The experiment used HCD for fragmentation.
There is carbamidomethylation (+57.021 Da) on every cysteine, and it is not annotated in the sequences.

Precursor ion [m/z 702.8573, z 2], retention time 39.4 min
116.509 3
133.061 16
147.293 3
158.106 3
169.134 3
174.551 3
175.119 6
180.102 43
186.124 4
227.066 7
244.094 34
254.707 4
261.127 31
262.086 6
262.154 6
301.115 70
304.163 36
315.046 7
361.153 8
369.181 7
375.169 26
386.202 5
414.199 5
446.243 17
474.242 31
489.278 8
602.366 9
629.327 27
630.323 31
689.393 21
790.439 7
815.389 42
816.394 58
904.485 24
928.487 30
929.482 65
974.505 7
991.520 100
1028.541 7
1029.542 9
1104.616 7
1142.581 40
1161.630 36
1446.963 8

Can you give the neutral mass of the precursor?
In daltons, 1403.700, from (m/z − 1.00728) × 2.

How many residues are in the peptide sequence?
A total of 13 residues.

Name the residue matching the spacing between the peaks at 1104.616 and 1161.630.
Measured gap 57.014 versus residue mass 57.021: a match to glycine (G).

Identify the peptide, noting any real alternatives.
{"DQGISNTSLLNSR": "99%"}

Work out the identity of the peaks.
ion	m/z
y1	175.119
y2	262.154
y4	489.278
y5	602.366
y6	689.393
y7	790.439
y8	904.485
y9	991.520
y10	1104.616
y11	1161.630
b2	244.094
b3	301.115
b4	414.199
b10	1029.542
y9-NH3	974.505
b2-NH3	227.066
a4	386.202